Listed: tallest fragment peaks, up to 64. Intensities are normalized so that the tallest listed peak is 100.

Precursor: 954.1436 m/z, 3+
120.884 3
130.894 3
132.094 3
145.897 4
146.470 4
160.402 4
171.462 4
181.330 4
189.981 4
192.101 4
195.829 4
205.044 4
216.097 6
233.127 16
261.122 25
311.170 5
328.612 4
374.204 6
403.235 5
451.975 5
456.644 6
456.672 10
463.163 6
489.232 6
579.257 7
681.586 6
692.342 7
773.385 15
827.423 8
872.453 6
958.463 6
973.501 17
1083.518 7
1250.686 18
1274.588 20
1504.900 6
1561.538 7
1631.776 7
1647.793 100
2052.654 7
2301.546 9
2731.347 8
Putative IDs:
  NTIAVEQAMAAIPYIDGETVQQNLDR, 0.90
Mods: none | Precursor error: +0.6 ppm | Backbone bonds with an ion: 8 of 25 | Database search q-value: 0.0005 | Precursor neutral mass: 2859.409 Da | Order not shown by the fragments: N1-T2, I3-A8, A10-I12, P13-I15, D16-E18, Q21-R26
What each peak is: 216.097 is b2 | 233.127 is internal PY-CO | 261.122 is internal PY | 311.170 is b3-H2O | 374.204 is internal IPY | 489.232 is internal PYID | 773.385 is y6 | 827.423 is b8 | 872.453 is y7 | 958.463 is b9 | 973.501 is y8 | 1083.518 is b11-NH3 | 1274.588 is y11 | 1647.793 is y14

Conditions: The sample was taken from Arabidopsis thaliana. Sample details: strain: Col-0; extract: anti-YFP co-immunoprecipitate. The protease here was trypsin. The spectra were recorded on Q Exactive. Fragment peaks have been charge-reduced to 1+ wherever their charge could be determined.